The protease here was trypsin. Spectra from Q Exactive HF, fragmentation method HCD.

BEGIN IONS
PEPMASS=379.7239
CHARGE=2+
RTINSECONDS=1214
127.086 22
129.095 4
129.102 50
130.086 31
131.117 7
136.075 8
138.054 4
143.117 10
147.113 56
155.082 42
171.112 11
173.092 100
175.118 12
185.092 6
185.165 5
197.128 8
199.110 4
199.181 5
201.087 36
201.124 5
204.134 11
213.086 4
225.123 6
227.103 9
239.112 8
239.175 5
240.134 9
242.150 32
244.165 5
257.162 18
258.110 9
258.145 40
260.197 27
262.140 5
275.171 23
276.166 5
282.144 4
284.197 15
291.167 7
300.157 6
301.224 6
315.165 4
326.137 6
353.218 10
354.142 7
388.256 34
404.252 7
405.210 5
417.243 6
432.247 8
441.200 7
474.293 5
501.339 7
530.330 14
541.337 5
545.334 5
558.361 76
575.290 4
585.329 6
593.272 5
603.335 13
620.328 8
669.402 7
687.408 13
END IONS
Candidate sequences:
1. AEGILQK - favoured, 75%
2. AEGLIQK - outside chance, 20%
The I/L forms fit the peaks equally well.
Fragment matches for the first candidate: a2 173.092; y5 558.361; y1 147.113; y1-H2O 129.102; y2-NH3 258.145; b2 201.087; y3 388.256; LQ internal 242.150; y1-NH3 130.086; y2 275.171; y2-H2O 257.162; GIL internal 284.197; y6 687.408; GI internal 171.112; GI-CO internal 143.117; b3 258.110; y4 501.339; EGI internal 300.157; y5-NH3 541.337; EGI-H2O internal 282.144